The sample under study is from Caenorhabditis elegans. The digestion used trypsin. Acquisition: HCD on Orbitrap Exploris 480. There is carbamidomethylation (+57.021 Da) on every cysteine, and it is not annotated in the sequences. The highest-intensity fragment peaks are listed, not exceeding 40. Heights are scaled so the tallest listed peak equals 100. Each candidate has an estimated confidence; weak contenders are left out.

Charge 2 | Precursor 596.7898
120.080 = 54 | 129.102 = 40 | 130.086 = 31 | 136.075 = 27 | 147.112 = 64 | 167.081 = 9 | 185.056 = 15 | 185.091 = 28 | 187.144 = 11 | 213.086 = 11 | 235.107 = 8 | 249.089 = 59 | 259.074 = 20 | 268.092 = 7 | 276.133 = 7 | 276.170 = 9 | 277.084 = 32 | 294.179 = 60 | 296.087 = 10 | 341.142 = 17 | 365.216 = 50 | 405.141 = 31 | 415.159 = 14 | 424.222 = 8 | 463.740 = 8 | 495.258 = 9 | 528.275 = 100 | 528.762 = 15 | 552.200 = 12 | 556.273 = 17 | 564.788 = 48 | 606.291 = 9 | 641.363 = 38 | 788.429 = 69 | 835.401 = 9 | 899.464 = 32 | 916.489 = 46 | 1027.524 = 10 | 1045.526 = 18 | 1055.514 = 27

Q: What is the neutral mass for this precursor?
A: Using (m/z − 1.00728) × 2, the mass is 1191.565 Da.

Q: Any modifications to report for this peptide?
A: Yes, oxidation on M1.

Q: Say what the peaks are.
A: imm(F) = 120.08, y1-H2O = 129.10, y1-NH3 = 130.09, imm(Y) = 136.08, y1 = 147.11, b2-CH4SO = 213.09, internal-YA = 235.11, a2 = 249.09, b2-H2O = 259.07, internal-QF = 276.13, y2-H2O = 276.17, b2 = 277.08, y2 = 294.18, b3-CH4SO = 341.14, y3 = 365.22, b3 = 405.14, internal-FIY = 424.22, internal-FIYA = 495.26, y4 = 528.28, precursor-CH4SO 2+ = 564.79, y5 = 641.36, y6 = 788.43, y7-NH3 = 899.46, y7 = 916.49, y8-H2O = 1027.52, y8 = 1045.53

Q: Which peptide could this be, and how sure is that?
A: M(ox)EQFIYAFK - firm

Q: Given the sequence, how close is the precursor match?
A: The theoretical m/z is 596.7890, which gives an error of +1.4 ppm.

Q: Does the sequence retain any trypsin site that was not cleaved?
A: None present.

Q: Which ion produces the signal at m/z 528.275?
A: Ion y4 is the peak at m/z 528.275: the last 4 residues (YAFK), charge 1+.

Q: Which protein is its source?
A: Protein sepa-1 (sepa-1, G5EC37), residues 95 to 103.